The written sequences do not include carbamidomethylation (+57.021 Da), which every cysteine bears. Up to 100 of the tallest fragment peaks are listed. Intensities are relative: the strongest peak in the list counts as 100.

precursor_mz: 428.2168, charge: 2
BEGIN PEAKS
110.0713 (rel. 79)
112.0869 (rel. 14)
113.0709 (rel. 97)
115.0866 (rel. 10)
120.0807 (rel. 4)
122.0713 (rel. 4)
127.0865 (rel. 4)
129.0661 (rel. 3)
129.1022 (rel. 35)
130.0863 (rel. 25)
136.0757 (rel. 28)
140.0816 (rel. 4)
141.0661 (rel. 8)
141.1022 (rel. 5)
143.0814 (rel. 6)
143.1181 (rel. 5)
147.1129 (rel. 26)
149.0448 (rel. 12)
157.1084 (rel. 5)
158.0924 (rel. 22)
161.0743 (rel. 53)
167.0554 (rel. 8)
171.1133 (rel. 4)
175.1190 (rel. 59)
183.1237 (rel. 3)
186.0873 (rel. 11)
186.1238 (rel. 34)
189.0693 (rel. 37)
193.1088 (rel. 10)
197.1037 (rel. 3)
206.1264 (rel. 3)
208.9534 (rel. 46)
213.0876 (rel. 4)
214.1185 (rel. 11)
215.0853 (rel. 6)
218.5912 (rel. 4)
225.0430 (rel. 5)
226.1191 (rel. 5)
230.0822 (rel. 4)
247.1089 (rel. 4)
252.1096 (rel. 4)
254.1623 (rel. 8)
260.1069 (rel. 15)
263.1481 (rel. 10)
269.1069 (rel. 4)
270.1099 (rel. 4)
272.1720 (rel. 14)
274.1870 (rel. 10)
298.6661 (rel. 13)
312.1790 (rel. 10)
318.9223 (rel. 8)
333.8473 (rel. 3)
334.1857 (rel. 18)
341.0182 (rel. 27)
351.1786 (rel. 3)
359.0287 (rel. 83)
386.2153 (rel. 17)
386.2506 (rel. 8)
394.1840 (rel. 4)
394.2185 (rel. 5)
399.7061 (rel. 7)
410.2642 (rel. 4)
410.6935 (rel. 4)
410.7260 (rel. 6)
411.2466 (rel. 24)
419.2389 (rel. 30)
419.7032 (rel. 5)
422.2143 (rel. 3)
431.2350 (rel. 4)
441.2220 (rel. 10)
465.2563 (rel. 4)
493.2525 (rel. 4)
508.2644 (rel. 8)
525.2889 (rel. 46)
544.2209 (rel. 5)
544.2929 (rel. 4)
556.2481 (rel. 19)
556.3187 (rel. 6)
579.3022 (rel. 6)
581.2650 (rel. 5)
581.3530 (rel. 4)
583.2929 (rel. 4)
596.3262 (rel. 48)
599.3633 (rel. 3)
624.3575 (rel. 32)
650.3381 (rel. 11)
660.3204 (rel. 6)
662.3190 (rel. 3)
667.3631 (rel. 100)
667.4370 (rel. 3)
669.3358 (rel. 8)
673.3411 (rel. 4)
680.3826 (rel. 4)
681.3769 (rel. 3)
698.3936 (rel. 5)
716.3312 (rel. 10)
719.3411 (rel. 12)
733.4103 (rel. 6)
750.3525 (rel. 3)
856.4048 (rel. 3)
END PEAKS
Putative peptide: GMAANHVR - 99%
Explained intensity: 42%
Residues the ladder does not order: none
Assigned peaks: {"110.0713": "immonium H", "112.0869": "immonium R-17", "157.1084": "y1-18", "158.0924": "y1-17", "161.0743": "a2", "175.1190": "y1", "189.0693": "b2", "260.1069": "b3", "263.1481": "y4(2+)", "274.1870": "y2", "298.6661": "y5(2+)", "334.1857": "y6(2+)", "351.1786": "int(NHV)", "394.1840": "int(AANH)", "394.2185": "y3-17", "399.7061": "y7(2+)", "411.2466": "y3", "419.7032": "prec-17(2+)", "422.2143": "int(ANHV)", "508.2644": "y4-17", "525.2889": "y4", "579.3022": "y5-17", "596.3262": "y5", "650.3381": "y6-17", "667.3631": "y6"}

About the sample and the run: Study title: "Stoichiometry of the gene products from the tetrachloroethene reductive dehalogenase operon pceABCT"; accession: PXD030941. The sample was taken from Dehalobacter restrictus. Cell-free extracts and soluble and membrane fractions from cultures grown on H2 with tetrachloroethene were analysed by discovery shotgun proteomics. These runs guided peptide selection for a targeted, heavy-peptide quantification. Peptides were generated by digestion with trypsin. Mass spectrometer: Orbitrap Exploris 480. Fragmentation method: HCD.